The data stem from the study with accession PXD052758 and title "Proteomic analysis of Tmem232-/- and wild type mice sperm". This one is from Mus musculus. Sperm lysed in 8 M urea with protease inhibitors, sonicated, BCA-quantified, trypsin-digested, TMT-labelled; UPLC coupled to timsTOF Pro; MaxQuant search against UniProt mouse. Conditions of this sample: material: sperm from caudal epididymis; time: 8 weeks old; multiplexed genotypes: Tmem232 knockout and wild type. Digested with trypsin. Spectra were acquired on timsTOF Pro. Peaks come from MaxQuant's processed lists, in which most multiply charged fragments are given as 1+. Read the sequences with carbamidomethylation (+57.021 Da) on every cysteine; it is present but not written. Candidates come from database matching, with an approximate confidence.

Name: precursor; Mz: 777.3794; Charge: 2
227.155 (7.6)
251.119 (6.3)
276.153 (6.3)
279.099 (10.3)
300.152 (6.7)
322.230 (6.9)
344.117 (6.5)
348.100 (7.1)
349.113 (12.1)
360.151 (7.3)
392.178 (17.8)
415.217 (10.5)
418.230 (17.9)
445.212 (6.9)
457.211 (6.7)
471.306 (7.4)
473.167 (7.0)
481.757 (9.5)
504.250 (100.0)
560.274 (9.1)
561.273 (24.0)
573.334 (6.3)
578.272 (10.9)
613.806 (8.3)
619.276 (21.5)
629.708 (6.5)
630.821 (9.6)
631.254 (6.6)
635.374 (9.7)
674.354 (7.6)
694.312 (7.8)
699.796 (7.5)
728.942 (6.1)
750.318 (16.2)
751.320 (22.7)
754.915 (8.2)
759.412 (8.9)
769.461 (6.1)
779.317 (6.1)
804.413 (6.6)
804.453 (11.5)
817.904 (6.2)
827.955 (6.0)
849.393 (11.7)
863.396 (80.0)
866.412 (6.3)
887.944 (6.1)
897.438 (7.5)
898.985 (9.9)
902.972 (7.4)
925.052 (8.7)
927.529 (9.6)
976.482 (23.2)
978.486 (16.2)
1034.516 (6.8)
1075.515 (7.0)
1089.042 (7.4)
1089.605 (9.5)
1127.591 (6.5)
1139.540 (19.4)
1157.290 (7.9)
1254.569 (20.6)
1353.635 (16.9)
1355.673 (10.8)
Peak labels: 276.153 (y_2+) | 392.178 (int. DYI) | 415.217 (b_4+) | 457.211 (int. LMDP) | 473.167 (int. DPME) | 504.250 (y_4+) | 560.274 (b_5-H2O+) | 561.273 (y_9-H2O++) | 578.272 (b_5+) | 619.276 (y_5+) | 750.318 (y_6+) | 804.453 (b_7+) | 863.396 (y_7+) | 976.482 (y_8+) | 1139.540 (y_9+) | 1254.569 (y_10+) | 1353.635 (y_11+)
Call: SIVDYILMDPMEK
Match confidence: high, 99%
Modifications: none; Calculated mass: 1552.7517 Da; Precursor error: -4.8 ppm; Matched intensity: 50%; Bonds covered: 9 of 12; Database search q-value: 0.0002; Protein's organism: Mus musculus; Stretches of unproven order: S1-I2, P10-M11, E12-K13